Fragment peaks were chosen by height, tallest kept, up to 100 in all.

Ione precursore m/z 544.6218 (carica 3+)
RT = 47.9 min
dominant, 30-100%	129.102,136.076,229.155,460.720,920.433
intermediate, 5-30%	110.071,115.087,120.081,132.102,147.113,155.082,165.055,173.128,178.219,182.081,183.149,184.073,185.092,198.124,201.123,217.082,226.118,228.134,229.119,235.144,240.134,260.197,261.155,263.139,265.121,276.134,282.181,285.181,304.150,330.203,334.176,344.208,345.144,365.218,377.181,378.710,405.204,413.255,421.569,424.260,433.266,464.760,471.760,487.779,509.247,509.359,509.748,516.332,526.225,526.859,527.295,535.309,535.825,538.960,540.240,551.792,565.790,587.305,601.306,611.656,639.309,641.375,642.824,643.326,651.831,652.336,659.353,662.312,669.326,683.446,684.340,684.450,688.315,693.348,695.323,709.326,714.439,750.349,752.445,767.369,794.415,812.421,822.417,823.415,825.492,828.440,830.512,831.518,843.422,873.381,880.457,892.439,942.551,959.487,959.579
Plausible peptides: {"AERHGGSPQPLATTPL": "secure, 99%"}
PTMs: none
Chemical formula: C70H114N22O23
Monoisotopic mass: 1630.8427 Da
Error: +0.5 ppm
Explained intensity: 30%
Order taken from the database: A1-S7, P8-Q9
Explained peaks:
110.071: imm. H
132.102: y1
229.155: y2
282.181: internal PLA
330.203: y3
460.720: b9^2+
509.247: b10^2+
509.748: b10^2+ iso1
565.790: b11^2+
601.306: b12^2+
642.824: b13-H2O^2+
651.831: b13^2+
652.336: b13^2+ iso1
693.348: b14-H2O^2+
695.323: b7
892.439: a9
920.433: b9

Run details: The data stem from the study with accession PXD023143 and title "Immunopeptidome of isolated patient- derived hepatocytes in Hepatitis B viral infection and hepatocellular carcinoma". Species: Homo sapiens. Sample conditions: extract: HLA-I bound peptides (immunoprecipitation). Take into account that no protease digestion was applied to these peptides. Instrument = Orbitrap Fusion Lumos; fragmentation = HCD.